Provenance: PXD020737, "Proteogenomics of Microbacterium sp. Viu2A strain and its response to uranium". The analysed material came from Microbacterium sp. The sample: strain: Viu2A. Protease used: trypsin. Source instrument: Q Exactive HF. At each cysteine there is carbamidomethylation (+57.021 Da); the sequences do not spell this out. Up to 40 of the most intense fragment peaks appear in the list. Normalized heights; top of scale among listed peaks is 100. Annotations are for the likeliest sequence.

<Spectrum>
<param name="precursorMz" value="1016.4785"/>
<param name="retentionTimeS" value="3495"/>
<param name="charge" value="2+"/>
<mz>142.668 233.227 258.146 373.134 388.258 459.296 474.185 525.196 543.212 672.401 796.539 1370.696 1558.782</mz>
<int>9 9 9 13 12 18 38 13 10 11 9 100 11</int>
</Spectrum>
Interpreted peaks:
m/z 1370.696: y13
m/z 474.185: b4
m/z 459.296: y4
m/z 373.134: b3
m/z 388.258: y3
m/z 672.401: y6
m/z 1558.782: y15
m/z 543.212: b5-H2O
m/z 258.146: y2-NH3
Top hit: (+42.01)-TDNTSTPSDEAAQNVALQK, 0.90
PTMs: acetylation on the N-terminus; Elemental formula: C82H134N24O36; Monoisotopic mass: 2030.9393 Da; Error: +1.6 ppm; Intensity explained: 85%; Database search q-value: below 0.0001